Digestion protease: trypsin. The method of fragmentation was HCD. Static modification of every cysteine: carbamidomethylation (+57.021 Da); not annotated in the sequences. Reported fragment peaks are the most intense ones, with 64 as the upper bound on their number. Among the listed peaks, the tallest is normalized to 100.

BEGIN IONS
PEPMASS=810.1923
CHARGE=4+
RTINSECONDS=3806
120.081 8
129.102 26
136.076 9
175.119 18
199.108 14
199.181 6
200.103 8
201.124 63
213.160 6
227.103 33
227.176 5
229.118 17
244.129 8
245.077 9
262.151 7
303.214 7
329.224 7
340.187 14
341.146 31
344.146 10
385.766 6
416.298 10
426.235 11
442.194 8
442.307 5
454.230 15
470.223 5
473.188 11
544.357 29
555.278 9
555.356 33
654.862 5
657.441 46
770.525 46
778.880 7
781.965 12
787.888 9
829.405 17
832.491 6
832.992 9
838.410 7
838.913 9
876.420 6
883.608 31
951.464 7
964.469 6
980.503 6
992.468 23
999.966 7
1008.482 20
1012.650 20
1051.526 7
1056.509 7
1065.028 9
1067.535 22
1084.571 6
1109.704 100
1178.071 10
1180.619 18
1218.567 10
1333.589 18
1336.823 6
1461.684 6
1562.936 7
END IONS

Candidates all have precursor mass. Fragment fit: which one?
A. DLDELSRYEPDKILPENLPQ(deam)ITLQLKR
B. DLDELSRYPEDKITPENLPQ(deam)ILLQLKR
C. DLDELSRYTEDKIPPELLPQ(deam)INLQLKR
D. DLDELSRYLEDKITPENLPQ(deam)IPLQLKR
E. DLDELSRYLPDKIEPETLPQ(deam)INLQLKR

B. The b and y ions that match come to 16 for A, 31 for B, 16 for C, 11 for D and 11 for E.

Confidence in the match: 99%
Assigned peaks:
175.12 → y1
303.21 → y2
416.30 → y3
544.36 → y4
657.44 → y5
329.22 → y5++
770.53 → y6
385.77 → y6++
883.61 → y7
442.31 → y7++
1012.65 → y8
1109.70 → y9
555.36 → y9++
1336.82 → y11
1562.94 → y13
781.97 → y13++
832.49 → y14++
229.12 → b2
344.15 → b3
473.19 → b4
829.41 → b7
992.47 → b8
1218.57 → b10
1333.59 → b11
1461.68 → b12
787.89 → b13++
838.41 → b14++
951.46 → b16++
1008.48 → b17++
1065.03 → b18++
1178.07 → b20++
778.88 → b13-H2O++
999.97 → b17-NH3++
1056.51 → b18-NH3++
201.12 → a2
964.47 → a8
199.11 → TP internal
199.18 → IL-CO internal
227.10 → PE internal
227.18 → IL internal
244.13 → DK internal
245.08 → DE internal
340.19 → LPQ(deam) internal
341.15 → PEN internal
442.19 → TPEN internal
454.23 → PENL internal
470.22 → PEDK internal
136.08 → Y immonium
832.99 → y14++ isotope
838.91 → b14++ isotope